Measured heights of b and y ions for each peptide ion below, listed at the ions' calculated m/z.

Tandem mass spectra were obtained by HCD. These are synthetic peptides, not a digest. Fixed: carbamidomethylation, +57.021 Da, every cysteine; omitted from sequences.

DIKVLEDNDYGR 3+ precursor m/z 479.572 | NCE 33
175.119 (I=18) (y1);
198.106 (I=2) (y3++);
229.118 (I=14) (b2);
232.140 (I=58) (y2);
357.213 (I=10) (b3);
395.204 (I=100) (y3);
456.282 (I=43) (b4);
510.231 (I=45) (y4);
569.366 (I=18) (b5);
604.799 (I=3) (y10++);
624.274 (I=21) (y5);
698.408 (I=3) (b6);
739.301 (I=18) (y6);
813.435 (I=6) (b7);
868.343 (I=6) (y7);
981.427 (I=11) (y8);
1080.496 (I=3) (y9)

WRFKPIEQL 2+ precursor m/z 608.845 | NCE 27
132.102 (I=6) (y1);
260.160 (I=31) (y2);
343.188 (I=13) (b2);
358.206 (I=3) (b5++);
389.203 (I=12) (y3);
414.748 (I=10) (b6++);
479.269 (I=26) (b7++);
490.256 (I=7) (b3);
502.287 (I=2) (y4);
515.806 (I=2) (y8++);
543.298 (I=100) (b8++);
599.340 (I=52) (y5);
618.351 (I=91) (b4);
715.404 (I=4) (b5);
727.435 (I=2) (y6);
828.488 (I=64) (b6);
874.503 (I=7) (y7);
957.531 (I=90) (b7);
1085.589 (I=3) (b8)

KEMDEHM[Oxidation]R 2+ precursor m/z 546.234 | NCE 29
175.119 (I=51) (y1);
258.145 (I=14) (b2);
459.213 (I=13) (y3);
504.212 (I=12) (b4);
588.256 (I=19) (y4);
703.283 (I=39) (y5);
770.314 (I=100) (b6);
834.323 (I=65) (y6);
963.366 (I=51) (y7)

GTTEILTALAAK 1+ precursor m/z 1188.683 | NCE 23
402.271 (I=28) (y4);
473.308 (I=21) (y5);
502.251 (I=13) (b5);
574.356 (I=31) (y6);
615.335 (I=14) (b6);
687.440 (I=14) (y7);
716.383 (I=12) (b7);
787.420 (I=66) (b8);
800.524 (I=15) (y8);
900.504 (I=75) (b9);
971.541 (I=100) (b10);
1042.578 (I=57) (b11)

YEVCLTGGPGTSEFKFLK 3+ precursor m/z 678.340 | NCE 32
147.113 (I=45) (y1);
204.136 (I=13) (y3++);
260.197 (I=17) (y2);
293.113 (I=100) (b2);
392.182 (I=11) (b3);
407.265 (I=11) (y3);
500.279 (I=4) (y8++);
535.360 (I=7) (y4);
577.316 (I=20) (y10++);
605.827 (I=13) (y11++);
634.338 (I=21) (y12++);
682.429 (I=10) (y5);
684.862 (I=34) (y13++);
741.404 (I=19) (y14++);
811.471 (I=5) (y6);
821.419 (I=29) (y15++);
870.953 (I=15) (y16++);
898.503 (I=16) (y7);
935.474 (I=11) (y17++);
999.551 (I=6) (y8);
1056.572 (I=12) (y9);
1153.625 (I=13) (y10);
1210.647 (I=7) (y11);
1267.668 (I=9) (y12);
1368.716 (I=10) (y13)

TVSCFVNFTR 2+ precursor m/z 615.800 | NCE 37
175.119 (I=17) (y1);
201.123 (I=32) (b2);
276.167 (I=7) (y2);
288.155 (I=4) (b3);
423.235 (I=8) (y3);
472.226 (I=1) (y7++);
537.278 (I=26) (y4);
636.346 (I=33) (y5);
783.415 (I=44) (y6);
943.445 (I=19) (y7);
1030.477 (I=100) (y8);
1129.546 (I=1) (y9)